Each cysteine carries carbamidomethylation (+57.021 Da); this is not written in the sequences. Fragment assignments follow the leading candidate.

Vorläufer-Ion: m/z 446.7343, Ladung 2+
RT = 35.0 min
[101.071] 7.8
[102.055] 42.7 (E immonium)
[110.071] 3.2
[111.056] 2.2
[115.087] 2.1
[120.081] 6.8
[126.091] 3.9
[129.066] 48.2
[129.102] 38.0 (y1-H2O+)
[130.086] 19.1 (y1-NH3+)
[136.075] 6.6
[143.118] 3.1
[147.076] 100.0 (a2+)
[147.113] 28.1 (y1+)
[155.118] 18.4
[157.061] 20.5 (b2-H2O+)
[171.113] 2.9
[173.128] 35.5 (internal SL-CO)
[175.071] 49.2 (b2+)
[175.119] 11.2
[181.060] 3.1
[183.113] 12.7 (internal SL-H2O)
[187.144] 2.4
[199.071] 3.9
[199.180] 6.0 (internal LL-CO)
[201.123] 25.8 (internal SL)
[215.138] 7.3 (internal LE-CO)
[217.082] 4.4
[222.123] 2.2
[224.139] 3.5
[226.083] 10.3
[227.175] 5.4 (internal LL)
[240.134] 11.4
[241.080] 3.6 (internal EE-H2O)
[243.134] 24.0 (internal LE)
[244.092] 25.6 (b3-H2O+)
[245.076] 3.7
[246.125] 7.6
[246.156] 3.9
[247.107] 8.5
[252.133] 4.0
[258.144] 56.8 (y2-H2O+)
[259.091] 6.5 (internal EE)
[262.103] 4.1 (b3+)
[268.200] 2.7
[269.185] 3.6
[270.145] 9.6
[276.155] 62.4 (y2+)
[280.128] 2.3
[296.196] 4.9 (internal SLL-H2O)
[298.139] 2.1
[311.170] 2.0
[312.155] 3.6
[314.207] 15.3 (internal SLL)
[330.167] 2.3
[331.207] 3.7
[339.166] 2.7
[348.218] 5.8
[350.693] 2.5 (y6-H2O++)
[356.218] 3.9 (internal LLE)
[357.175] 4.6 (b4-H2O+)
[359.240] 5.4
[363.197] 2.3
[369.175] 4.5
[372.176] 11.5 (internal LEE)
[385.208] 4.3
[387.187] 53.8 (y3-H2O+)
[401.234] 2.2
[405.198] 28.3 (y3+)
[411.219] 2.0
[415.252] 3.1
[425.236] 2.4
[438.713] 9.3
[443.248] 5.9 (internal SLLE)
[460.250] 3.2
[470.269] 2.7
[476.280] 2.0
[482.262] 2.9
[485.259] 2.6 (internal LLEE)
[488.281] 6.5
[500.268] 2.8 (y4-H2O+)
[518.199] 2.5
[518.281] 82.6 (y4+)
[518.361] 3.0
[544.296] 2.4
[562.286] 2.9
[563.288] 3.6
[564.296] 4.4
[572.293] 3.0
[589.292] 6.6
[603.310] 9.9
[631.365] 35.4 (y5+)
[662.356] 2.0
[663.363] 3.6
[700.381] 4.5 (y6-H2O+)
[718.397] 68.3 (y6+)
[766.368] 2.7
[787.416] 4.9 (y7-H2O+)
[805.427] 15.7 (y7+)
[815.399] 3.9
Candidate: SSSLLEEK (0.99)
Elemental formula: C37H65N9O16
Error: -1.0 ppm
Matched intensity: 74%
Measured neutral mass: 891.454 Da
Residues the ladder does not order: none

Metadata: Taxonomy: Homo sapiens. Experimental condition: strain: VCaP; material: prostate cancer cell line. Proteolysis: trypsin. Instrument and fragmentation method: Q Exactive Plus, HCD.